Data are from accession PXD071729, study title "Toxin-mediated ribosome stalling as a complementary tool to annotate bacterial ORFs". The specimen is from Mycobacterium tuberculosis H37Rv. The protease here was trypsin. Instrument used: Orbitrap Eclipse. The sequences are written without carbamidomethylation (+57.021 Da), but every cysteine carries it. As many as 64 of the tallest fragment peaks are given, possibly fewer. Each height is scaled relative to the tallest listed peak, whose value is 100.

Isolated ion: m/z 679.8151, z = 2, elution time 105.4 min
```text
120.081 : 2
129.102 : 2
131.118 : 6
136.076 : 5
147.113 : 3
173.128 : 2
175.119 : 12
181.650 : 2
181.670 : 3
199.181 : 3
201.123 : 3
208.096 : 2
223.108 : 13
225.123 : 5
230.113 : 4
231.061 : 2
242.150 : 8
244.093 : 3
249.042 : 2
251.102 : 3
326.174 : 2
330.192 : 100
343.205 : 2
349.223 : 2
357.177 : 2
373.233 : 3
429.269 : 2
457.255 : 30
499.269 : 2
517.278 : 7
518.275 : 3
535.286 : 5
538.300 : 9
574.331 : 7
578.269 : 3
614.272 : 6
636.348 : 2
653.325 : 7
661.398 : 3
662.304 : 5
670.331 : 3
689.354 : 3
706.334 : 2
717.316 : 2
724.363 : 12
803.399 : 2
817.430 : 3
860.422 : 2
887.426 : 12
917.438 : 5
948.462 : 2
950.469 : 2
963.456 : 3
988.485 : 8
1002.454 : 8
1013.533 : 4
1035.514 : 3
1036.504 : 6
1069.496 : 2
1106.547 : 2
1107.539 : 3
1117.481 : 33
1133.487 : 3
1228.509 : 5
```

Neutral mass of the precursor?
That works out to 1357.616 Da: (m/z − 1.00728) × 2.

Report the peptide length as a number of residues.
Length: 11 residues.

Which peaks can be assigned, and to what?
y1+ at 175.119, y4+ at 538.300, y5+ at 653.325, y6+ at 724.363, y7+ at 887.426, y8+ at 1002.454, y9+ at 1117.481, b2+ at 242.150, b3+ at 357.177, y10-NH3+ at 1228.509, y10-H2O++ at 614.272, b2-NH3+ at 225.123, imm Y at 136.076

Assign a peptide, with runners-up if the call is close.
LQDDYADTYVR, probability 99%

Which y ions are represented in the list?
y1, y4, y5, y6, y7, y8 and y9.

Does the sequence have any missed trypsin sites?
No.

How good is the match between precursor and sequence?
Using the theoretical m/z of 679.8148, one obtains an error of +0.5 ppm.

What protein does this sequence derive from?
Sensor-type histidine kinase PrrB (prrB, P9WGK7), residues 101 to 111.